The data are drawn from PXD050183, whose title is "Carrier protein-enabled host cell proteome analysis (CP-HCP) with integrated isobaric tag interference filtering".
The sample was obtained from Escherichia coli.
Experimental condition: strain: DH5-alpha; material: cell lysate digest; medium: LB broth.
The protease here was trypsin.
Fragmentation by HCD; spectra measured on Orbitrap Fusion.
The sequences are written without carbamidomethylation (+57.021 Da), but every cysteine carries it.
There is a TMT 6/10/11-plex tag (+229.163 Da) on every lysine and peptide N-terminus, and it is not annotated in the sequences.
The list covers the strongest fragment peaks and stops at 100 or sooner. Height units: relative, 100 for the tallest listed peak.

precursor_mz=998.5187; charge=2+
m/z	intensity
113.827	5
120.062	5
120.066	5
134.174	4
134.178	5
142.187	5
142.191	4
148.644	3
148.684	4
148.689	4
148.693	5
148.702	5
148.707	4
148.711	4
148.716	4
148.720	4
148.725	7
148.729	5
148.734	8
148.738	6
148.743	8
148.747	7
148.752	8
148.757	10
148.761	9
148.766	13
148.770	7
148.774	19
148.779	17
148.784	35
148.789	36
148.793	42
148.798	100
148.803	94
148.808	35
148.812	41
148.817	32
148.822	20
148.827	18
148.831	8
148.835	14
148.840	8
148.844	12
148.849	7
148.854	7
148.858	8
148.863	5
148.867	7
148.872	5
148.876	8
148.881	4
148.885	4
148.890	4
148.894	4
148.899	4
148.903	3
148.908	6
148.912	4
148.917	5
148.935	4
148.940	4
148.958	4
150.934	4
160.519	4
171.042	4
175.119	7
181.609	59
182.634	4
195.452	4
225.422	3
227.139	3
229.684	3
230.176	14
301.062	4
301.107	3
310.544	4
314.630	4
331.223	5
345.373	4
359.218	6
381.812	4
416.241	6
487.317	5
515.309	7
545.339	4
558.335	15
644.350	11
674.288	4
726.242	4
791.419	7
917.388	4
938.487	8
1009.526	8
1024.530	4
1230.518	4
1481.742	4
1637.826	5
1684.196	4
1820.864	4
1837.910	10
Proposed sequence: EGVEFFAVNTDAQALR (likely)
Fragment annotation: 175.119: y1; 558.335: y5; 1481.742: y13; 359.218: b1; 416.241: b2; 515.309: b3; 644.350: b4; 791.419: b5; 938.487: b6; 1009.526: b7; 1637.826: b13; 331.223: a1; 487.317: a3